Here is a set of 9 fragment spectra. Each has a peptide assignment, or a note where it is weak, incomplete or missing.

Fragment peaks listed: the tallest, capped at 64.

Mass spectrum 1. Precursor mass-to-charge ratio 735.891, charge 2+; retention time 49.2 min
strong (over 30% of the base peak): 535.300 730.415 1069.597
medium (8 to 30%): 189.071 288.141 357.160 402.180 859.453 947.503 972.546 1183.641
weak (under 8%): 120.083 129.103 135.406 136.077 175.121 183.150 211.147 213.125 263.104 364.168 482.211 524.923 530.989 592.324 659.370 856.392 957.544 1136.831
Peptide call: MGVNPLEAEELIR
Estimated probability: 99%
Share of listed intensity explained: 78%; Backbone bonds with an ion: 8 of 12
Assignments: 175.12 -> y1, 659.37 -> y5, 730.42 -> y6, 859.45 -> y7, 972.55 -> y8, 1069.60 -> y9, 535.30 -> y9^2, 1183.64 -> y10, 592.32 -> y10^2, 189.07 -> b2, 288.14 -> b3, 402.18 -> b4, 482.21 -> b5-NH3, 183.15 -> internal PL-CO, 211.15 -> internal PL

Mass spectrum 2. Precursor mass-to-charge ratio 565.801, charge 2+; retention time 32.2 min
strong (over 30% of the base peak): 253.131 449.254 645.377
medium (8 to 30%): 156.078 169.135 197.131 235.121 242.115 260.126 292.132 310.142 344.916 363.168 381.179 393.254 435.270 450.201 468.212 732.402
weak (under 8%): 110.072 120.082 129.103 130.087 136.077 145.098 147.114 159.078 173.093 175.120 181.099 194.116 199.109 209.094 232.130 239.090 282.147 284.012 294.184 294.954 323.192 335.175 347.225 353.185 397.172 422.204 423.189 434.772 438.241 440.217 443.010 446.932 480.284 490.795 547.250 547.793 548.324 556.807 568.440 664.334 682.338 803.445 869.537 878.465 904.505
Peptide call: EPTASPVPVPH
Estimated probability: 99%
Share of listed intensity explained: 72%; Backbone bonds with an ion: 8 of 10
Assignments: 156.08 -> y1, 253.13 -> y2, 449.25 -> y4, 548.32 -> y5, 645.38 -> y6, 323.19 -> y6^2, 732.40 -> y7, 803.45 -> y8, 904.51 -> y9, 682.34 -> b7, 878.47 -> b9, 235.12 -> y2-H2O, 209.09 -> b2-H2O, 310.14 -> b3-H2O, 381.18 -> b4-H2O, 468.21 -> b5-H2O, 664.33 -> b7-H2O, 199.11 -> a2, 145.10 -> internal TA-CO, 159.08 -> internal AS, 169.14 -> internal PV-CO, 173.09 -> internal TA, 197.13 -> internal PV, 242.12 -> internal TAS-H2O, 260.13 -> internal TAS, 294.18 -> internal PVP, 393.25 -> internal PVPV, 110.07 -> H immonium

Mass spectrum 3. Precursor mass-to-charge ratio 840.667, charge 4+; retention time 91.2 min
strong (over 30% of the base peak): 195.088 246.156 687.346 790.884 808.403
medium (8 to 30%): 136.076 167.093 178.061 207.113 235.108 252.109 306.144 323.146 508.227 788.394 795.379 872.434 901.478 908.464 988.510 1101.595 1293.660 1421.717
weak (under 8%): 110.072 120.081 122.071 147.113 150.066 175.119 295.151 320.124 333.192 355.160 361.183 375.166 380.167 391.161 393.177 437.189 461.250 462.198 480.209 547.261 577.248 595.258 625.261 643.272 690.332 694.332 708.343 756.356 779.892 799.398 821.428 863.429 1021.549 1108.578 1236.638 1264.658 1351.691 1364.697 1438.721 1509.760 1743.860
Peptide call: [Carbamyl]-TGVETTTPSKQSNNKYAASSYLSLTPEQWK
Estimated probability: 80%
Assignments: 147.11 -> y1, 333.19 -> y2, 461.25 -> y3, 687.35 -> y5, 788.39 -> y6, 901.48 -> y7, 988.51 -> y8, 1101.60 -> y9, 1264.66 -> y10, 1351.69 -> y11, 1438.72 -> y12, 1509.76 -> y13, 1743.86 -> y15, 872.43 -> y15^2, 863.43 -> y15-H2O^2, 306.14 -> internal YAA, 355.16 -> internal PEQ, 393.18 -> internal YAAS, 136.08 -> Y immonium

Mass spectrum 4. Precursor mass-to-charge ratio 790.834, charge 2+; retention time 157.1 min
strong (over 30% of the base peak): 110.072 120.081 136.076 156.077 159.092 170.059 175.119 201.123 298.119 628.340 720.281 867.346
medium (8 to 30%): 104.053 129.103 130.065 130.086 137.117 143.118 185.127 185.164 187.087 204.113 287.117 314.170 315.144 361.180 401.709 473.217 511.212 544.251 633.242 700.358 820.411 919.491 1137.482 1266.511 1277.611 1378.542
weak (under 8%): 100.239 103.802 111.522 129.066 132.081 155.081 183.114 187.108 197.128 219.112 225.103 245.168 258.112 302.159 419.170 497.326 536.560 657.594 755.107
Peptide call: WQQ[Deamidated]GNVFSC[Carbamidomethyl]SVMH
Estimated probability: 98%
Share of listed intensity explained: 45%; Backbone bonds with an ion: 8 of 12
Assignments: 156.08 -> y1, 287.12 -> y2, 473.22 -> y4, 633.24 -> y5, 720.28 -> y6, 867.35 -> y7, 1137.48 -> y10, 1266.51 -> y11, 315.14 -> b2, 298.12 -> b2-NH3, 187.11 -> internal SV, 104.05 -> M immonium, 110.07 -> H immonium, 120.08 -> F immonium, 159.09 -> W immonium

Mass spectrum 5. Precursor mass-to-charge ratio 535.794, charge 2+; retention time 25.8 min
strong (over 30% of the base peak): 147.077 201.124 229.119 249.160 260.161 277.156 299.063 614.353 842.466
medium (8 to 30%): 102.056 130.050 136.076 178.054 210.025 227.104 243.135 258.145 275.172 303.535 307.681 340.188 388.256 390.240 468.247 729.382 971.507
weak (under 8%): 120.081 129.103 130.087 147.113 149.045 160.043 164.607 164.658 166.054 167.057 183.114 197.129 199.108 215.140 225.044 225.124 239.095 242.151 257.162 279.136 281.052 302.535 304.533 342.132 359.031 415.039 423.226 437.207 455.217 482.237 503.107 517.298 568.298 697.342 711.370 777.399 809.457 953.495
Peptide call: [Acetyl]-GEIDPEKLK
Estimated probability: 45%
Assignments: 147.11 -> y1, 129.10 -> y1-H2O, 130.09 -> y1-NH3, 102.06 -> E immonium

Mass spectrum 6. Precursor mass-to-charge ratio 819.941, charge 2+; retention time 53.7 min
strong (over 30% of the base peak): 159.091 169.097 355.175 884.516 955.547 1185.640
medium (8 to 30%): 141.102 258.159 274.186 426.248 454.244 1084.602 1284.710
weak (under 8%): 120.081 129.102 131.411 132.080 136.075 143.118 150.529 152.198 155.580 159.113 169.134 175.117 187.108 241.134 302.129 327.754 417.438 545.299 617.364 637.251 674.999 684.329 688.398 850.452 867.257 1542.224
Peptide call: PAWVTEAPVATLEVR
Estimated probability: 99%
Share of listed intensity explained: 82%; Backbone bonds with an ion: 10 of 14
Assignments: 175.12 -> y1, 274.19 -> y2, 617.36 -> y5, 688.40 -> y6, 884.52 -> y8, 955.55 -> y9, 1084.60 -> y10, 1185.64 -> y11, 1284.71 -> y12, 169.10 -> b2, 355.18 -> b3, 454.24 -> b4, 684.33 -> b6, 141.10 -> a2, 426.25 -> a4, 159.09 -> W immonium

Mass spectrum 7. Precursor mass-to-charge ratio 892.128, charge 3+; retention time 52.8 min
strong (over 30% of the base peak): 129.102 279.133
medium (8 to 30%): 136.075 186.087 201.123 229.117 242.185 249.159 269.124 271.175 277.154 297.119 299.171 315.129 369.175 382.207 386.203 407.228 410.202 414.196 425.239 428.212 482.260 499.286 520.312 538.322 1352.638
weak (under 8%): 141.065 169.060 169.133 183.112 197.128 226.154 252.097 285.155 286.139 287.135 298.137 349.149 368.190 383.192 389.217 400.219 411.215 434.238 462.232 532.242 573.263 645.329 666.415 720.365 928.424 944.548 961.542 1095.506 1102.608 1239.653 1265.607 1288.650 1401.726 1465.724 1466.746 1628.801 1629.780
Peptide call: VEGGAIYLSGIDM[Oxidation]IHGTPVLDIKPY
Estimated probability: 90%
Share of listed intensity explained: 46%; Backbone bonds with an ion: 9 of 24
Assignments: 279.13 -> y2, 407.23 -> y3, 520.31 -> y4, 944.55 -> y8, 1102.61 -> y10, 229.12 -> b2, 286.14 -> b3, 414.20 -> b5, 1629.78 -> b16, 389.22 -> y3-H2O, 201.12 -> a2, 386.20 -> a5, 186.09 -> internal GGA, 299.17 -> internal GGAI, 315.13 -> internal EGGA, 425.24 -> internal PVLD, 538.32 -> internal PVLDI, 666.42 -> internal PVLDIK, 136.08 -> Y immonium

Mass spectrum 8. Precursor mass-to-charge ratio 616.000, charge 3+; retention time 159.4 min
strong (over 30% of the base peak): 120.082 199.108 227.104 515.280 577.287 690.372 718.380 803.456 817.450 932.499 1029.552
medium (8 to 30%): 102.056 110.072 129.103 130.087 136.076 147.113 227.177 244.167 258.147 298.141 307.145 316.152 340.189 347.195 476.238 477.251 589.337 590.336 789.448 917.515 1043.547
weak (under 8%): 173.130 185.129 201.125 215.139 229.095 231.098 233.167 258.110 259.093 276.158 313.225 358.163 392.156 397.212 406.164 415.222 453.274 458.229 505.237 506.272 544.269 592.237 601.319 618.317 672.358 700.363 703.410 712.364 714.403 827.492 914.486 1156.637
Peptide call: KALFEEVPELLTEAEK
Estimated probability: 90%
Share of listed intensity explained: 79%; Backbone bonds with an ion: 12 of 15
Assignments: 147.11 -> y1, 276.16 -> y2, 347.20 -> y3, 476.24 -> y4, 577.29 -> y5, 690.37 -> y6, 803.46 -> y7, 932.50 -> y8, 1029.55 -> y9, 515.28 -> y9^2, 313.23 -> b3, 589.34 -> b5, 718.38 -> b6, 817.45 -> b7, 1043.55 -> b9, 1156.64 -> b10, 129.10 -> y1-H2O, 130.09 -> y1-NH3, 258.15 -> y2-H2O, 458.23 -> y4-H2O, 672.36 -> y6-H2O, 506.27 -> y9-H2O^2, 185.13 -> internal AL, 199.11 -> internal PE-CO, 215.14 -> internal LT, 227.10 -> internal PE, 227.18 -> internal LL, 231.10 -> internal TE, 259.09 -> internal EE, 340.19 -> internal PEL, 358.16 -> internal EEV, 406.16 -> internal FEE, 415.22 -> internal LTEA, 453.27 -> internal PELL, 102.06 -> E immonium, 120.08 -> F immonium

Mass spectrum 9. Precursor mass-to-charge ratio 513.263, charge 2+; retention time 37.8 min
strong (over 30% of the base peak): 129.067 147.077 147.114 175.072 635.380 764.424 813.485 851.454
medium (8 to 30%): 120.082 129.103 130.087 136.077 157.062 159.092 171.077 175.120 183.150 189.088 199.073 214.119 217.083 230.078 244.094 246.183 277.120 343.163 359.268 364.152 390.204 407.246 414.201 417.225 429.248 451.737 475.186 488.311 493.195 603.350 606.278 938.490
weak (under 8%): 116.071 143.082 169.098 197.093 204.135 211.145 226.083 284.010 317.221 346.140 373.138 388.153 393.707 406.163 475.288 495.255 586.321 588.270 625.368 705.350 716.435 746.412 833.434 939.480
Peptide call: SSSEFEIVK
Estimated probability: 99%
Share of listed intensity explained: 65%; Backbone bonds with an ion: 8 of 8
Assignments: 147.11 -> y1, 246.18 -> y2, 359.27 -> y3, 488.31 -> y4, 635.38 -> y5, 764.42 -> y6, 851.45 -> y7, 938.49 -> y8, 175.07 -> b2, 129.10 -> y1-H2O, 130.09 -> y1-NH3, 746.41 -> y6-H2O, 417.23 -> y7-H2O^2, 157.06 -> b2-H2O, 244.09 -> b3-H2O, 373.14 -> b4-H2O, 147.08 -> a2, 189.09 -> internal SE-CO, 199.07 -> internal SE-H2O, 217.08 -> internal SE, 277.12 -> internal EF, 346.14 -> internal SEF-H2O, 364.15 -> internal SEF, 388.15 -> internal EFE-H2O, 390.20 -> internal FEI, 406.16 -> internal EFE, 493.20 -> internal SEFE, 120.08 -> F immonium

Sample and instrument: The sample was sourced from Homo sapiens. The experiment used HCD for fragmentation.